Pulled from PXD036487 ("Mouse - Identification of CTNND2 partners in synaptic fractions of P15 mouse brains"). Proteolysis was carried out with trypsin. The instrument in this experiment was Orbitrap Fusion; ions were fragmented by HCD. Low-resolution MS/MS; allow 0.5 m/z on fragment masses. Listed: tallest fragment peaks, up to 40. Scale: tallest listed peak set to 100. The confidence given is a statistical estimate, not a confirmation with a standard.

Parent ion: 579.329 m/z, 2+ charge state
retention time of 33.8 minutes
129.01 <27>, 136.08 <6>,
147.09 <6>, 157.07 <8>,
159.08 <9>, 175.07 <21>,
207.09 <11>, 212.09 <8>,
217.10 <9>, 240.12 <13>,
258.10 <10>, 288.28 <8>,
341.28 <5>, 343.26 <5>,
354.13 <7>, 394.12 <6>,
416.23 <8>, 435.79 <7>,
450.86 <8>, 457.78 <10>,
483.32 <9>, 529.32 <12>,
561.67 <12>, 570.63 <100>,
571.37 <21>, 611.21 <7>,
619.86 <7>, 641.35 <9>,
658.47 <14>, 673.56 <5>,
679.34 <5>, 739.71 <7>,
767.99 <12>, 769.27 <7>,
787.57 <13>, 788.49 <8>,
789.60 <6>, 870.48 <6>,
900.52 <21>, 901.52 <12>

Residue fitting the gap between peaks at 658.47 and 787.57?
Taking the difference yields 129.10, in agreement with glutamate (E), residue mass 129.04.

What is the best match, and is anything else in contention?
QELEELKIR [99%]

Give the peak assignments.
570.63 [precursor-H2O++]; 900.52 [y7]; 175.07 [y1]; 658.47 [y5]; 787.57 [y6]; 240.12 [b2-H2O]; 901.52 [y7 M+1]; 529.32 [y4]; 258.10 [b2]; 641.35 [y5-NH3]; 450.86 [y7++]; 788.49 [y6 M+1]; 288.28 [y2]; 416.23 [y3]; 157.07 [y1-H2O]; 435.79 [b7++]; 354.13 [b3-NH3]; 611.21 [b5-H2O]; 870.48 [b7]; 343.26 [a3]

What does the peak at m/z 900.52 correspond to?
That's y7 at m/z 900.52, in other words the last 7 residues (LEELKIR), charge 1+.

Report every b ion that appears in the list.
b2 and b7.

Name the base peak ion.
m/z 570.63 is assigned as precursor-H2O++, that is, the whole peptide after loss of water.

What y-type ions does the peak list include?
y1, y2, y3, y4, y5, y6 and y7.